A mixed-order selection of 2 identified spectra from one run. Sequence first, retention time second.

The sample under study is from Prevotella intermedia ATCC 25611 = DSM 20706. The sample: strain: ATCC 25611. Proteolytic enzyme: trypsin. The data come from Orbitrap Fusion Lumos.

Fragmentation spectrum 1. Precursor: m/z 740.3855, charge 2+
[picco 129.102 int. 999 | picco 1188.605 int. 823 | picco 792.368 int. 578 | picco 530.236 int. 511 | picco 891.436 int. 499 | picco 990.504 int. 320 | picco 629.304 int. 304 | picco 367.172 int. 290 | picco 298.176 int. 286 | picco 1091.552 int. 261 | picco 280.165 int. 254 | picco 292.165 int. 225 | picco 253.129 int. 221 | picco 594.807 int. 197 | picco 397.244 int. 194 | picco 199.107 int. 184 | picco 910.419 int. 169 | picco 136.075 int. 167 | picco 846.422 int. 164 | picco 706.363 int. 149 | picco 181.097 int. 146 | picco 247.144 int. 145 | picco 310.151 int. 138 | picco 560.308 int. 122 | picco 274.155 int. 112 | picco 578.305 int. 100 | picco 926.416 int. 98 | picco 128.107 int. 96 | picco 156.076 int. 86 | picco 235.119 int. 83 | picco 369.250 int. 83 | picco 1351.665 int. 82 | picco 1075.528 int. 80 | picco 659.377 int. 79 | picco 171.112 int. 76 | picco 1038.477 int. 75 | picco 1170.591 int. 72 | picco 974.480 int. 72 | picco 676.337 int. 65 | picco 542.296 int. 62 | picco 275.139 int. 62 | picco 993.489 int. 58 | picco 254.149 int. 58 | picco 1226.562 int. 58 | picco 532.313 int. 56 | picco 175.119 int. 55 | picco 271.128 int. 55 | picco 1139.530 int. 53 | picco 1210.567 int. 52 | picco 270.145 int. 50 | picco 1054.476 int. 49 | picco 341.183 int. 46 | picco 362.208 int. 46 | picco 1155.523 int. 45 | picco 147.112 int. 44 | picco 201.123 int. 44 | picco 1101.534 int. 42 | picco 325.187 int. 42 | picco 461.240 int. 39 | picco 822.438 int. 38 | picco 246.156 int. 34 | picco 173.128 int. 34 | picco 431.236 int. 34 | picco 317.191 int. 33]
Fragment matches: [(1188.605, "y11"), (792.368, "y7"), (530.236, "y5"), (891.436, "y8"), (990.504, "y9"), (629.304, "y6"), (367.172, "y4"), (298.176, "int PTV"), (1091.552, "y10"), (280.165, "int PTV-H2O"), (292.165, "b2"), (253.129, "y2"), (594.807, "y11^2"), (397.244, "int PTVV"), (199.107, "int PT"), (136.075, "Imm-Y"), (181.097, "int PT-H2O"), (310.151, "y3"), (560.308, "int PTVVY"), (274.155, "b2-H2O"), (156.076, "y1"), (235.119, "y2-H2O"), (1351.665, "y12"), (659.377, "int PTVVYV"), (171.112, "int PT-CO"), (1170.591, "y11-H2O"), (676.337, "y12^2"), (275.139, "b2-NH3"), (362.208, "int VVY"), (201.123, "int TV"), (461.240, "int YPTV"), (173.128, "int TV-CO")]
Peptide matches:
#1 KYPTVVYVYGGPH, probability 0.99
tR = 32.4 min

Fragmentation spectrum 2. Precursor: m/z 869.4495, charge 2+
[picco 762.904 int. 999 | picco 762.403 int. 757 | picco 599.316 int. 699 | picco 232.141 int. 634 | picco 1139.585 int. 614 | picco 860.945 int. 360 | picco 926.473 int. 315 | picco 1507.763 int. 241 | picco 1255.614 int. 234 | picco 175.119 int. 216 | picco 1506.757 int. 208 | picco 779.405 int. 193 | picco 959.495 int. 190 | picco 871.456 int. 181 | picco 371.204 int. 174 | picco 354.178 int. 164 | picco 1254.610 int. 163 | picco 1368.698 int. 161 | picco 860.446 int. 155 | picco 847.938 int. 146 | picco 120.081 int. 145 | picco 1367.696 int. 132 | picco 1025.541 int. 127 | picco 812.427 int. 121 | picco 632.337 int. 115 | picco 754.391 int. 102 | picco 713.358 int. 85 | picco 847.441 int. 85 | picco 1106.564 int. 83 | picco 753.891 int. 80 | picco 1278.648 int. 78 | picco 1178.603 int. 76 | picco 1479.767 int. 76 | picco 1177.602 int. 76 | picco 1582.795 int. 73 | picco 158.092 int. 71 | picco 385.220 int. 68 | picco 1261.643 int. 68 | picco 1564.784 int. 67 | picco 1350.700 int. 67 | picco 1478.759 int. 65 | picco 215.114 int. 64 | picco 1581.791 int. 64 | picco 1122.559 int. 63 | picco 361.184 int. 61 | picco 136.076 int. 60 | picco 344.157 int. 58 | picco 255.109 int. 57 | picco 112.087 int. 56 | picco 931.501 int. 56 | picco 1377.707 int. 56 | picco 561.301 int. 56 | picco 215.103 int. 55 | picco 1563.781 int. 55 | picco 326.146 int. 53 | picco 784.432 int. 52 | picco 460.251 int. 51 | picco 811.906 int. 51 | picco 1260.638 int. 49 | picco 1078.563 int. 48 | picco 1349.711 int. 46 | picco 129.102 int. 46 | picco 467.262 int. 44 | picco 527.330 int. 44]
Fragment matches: [(762.904, "y13^2 isotope"), (762.403, "y13^2"), (599.316, "b5"), (232.141, "y2"), (1139.585, "y10"), (926.473, "y8"), (1507.763, "b13 isotope"), (1255.614, "y11 isotope"), (175.119, "y1"), (1506.757, "b13"), (779.405, "y7"), (959.495, "b8"), (371.204, "b3"), (354.178, "b3-NH3"), (1254.610, "y11"), (1368.698, "y12 isotope"), (860.446, "p-H2O^2"), (120.081, "Imm-F"), (1367.696, "y12"), (1025.541, "y9"), (812.427, "b7"), (632.337, "y6"), (713.358, "b6"), (1106.564, "b9"), (1278.648, "b11"), (1178.603, "b10 isotope"), (1479.767, "a13 isotope"), (1177.602, "b10"), (158.092, "y1-NH3"), (385.220, "int DRI"), (1261.643, "b11-H2O isotope"), (1564.784, "b14 isotope"), (1478.759, "a13"), (215.114, "y2-NH3"), (1122.559, "y10-NH3"), (361.184, "y3"), (344.157, "y3-NH3"), (112.087, "Imm-R-NH3"), (931.501, "a8"), (1377.707, "b12"), (561.301, "y5"), (215.103, "b2"), (1563.781, "b14"), (784.432, "a7"), (460.251, "y4"), (1260.638, "b11-H2O"), (1078.563, "a9"), (467.262, "b4-NH3")]
Peptide matches:
#1 VDRIDNVFFATVEGR, probability 0.99
tR = 43.8 min